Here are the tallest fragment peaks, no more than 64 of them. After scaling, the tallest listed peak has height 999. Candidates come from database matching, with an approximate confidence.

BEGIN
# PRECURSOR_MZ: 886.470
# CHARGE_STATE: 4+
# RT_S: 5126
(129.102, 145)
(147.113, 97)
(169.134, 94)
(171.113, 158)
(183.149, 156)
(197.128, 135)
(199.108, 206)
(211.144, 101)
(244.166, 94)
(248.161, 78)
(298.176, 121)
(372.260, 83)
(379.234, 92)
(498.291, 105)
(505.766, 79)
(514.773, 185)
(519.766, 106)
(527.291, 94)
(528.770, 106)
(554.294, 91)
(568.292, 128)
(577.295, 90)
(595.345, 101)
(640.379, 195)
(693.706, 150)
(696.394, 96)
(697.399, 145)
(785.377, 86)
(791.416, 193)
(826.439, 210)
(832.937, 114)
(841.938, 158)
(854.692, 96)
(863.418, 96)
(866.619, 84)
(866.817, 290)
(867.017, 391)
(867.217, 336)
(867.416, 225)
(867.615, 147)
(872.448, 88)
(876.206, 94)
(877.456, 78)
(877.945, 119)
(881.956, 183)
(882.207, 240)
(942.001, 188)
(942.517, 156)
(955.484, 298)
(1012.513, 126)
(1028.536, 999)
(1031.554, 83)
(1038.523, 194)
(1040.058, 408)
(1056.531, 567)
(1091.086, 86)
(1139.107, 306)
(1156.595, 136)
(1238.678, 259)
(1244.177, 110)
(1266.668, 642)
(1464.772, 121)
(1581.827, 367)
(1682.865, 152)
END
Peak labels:
y1-H2O	129.102
y1	147.113
internal PV-CO	169.134
internal LG	171.113
internal PL-CO	183.149
internal PV	197.128
internal TP	199.108
internal PL	211.144
y2	244.166
internal TPV	298.176
y3	372.260
internal PVTVT	498.291
y9-H2O²⁺	505.766
y9²⁺	514.773
b10-H2O²⁺	519.766
b5	527.291
b10²⁺	528.770
internal PTNIQ	554.294
b11-H2O²⁺	568.292
b11²⁺	577.295
internal PTPVTV	595.345
b6	640.379
y19³⁺	693.706
b7	697.399
y14²⁺	791.416
b8	826.439
y15-H2O²⁺	832.937
y15²⁺	841.938
parent-NH3⁴⁺	882.207
y17²⁺	942.001
b9	955.484
y9	1028.536
b10-H2O	1038.523
y19²⁺	1040.058
b10	1056.531
y21²⁺	1139.107
y10	1156.595
a12	1238.678
y23²⁺	1244.177
b12	1266.668
b14	1464.772
y14	1581.827
y15	1682.865
Likeliest peptide: ARGELLGEETPLPTPVTVTPTNIQPNTQTDKPK
Estimated confidence: very strong
Elemental formula: C154H256N42O53
Calculated monoisotopic mass: 3541.8628 Da
Explained intensity: 74%
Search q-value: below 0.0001
Protein: G patch domain-containing protein 1 homolog (LOC113494288, A0A7E5VJJ0)
Precursor neutral mass: 3541.851 Da
Order not fixed by the main ion series: A1-L5, P13-T14, P15-V16, T17-V18, P20-I23, P25-D30

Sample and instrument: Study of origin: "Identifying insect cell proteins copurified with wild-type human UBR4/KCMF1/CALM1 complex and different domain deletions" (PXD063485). Species of origin: Trichoplusia ni. Recorded for this sample: strain: High Five cells; material: purified recombinant human UBR4/KCMF1/CALM1 complex with copurified insect proteins; extract: HisTrap affinity and size-exclusion purification. The proteins had been digested by trypsin. These are HCD spectra acquired on Orbitrap Exploris 480.